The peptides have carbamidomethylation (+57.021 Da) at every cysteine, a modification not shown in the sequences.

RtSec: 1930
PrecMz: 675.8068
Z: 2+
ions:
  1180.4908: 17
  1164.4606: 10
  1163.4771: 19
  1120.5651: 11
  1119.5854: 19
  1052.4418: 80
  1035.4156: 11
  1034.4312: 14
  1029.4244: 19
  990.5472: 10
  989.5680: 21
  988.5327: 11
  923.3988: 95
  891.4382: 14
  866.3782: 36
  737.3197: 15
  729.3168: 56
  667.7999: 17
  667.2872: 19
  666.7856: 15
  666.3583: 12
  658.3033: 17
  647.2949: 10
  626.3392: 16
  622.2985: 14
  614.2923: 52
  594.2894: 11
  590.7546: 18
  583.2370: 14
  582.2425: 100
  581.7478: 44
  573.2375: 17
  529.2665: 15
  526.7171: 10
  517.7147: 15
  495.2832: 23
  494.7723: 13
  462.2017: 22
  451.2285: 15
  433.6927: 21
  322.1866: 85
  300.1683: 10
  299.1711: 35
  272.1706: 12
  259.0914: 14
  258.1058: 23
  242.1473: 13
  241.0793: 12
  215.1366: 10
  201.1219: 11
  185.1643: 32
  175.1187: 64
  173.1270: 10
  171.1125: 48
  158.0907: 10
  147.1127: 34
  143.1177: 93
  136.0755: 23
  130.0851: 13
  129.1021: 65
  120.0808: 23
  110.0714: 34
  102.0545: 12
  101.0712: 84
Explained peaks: 582.2425 is y9-NH3++, 923.3988 is y7, 143.1177 is a2, 322.1866 is y2, 101.0712 is Q immonium, 1052.4418 is y8, 175.1187 is y1, 729.3168 is y5, 614.2923 is y4, 171.1125 is b2, 581.7478 is y9-H2O++, 866.3782 is y6, 299.1711 is b3, 110.0714 is H immonium, 258.1058 is internal-QE, 120.0808 is F immonium, 136.0755 is Y immonium, 462.2017 is y7++, 433.6927 is y6++, 1163.4771 is y9-NH3, 667.2872 is precursor-NH3++, 1029.4244 is b9, 590.7546 is y9++, 1180.4908 is y9, 451.2285 is y3, 737.3197 is b7, 517.7147 is y8-H2O++, 622.2985 is b6, 1034.4312 is y8-H2O, 242.1473 is internal-LQ, 102.0545 is E immonium, 1035.4156 is y8-NH3, 647.2949 is y10++, 158.0907 is y1-NH3
Top candidate: GLQEGHDYEFR (very strong)
Modified residues: none
Formula: C59H83N17O20
Calculated monoisotopic mass: 1349.6000 Da
Mass error: -0.7 ppm
Explained intensity: 71%
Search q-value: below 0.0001
Neutral mass: 1349.599 Da
Order taken from the database: none

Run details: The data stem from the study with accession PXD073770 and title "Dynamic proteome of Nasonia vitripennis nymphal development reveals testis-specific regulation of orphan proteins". Biological source: Nasonia vitripennis. Cleavage enzyme: trypsin. Acquired on Q Exactive HF.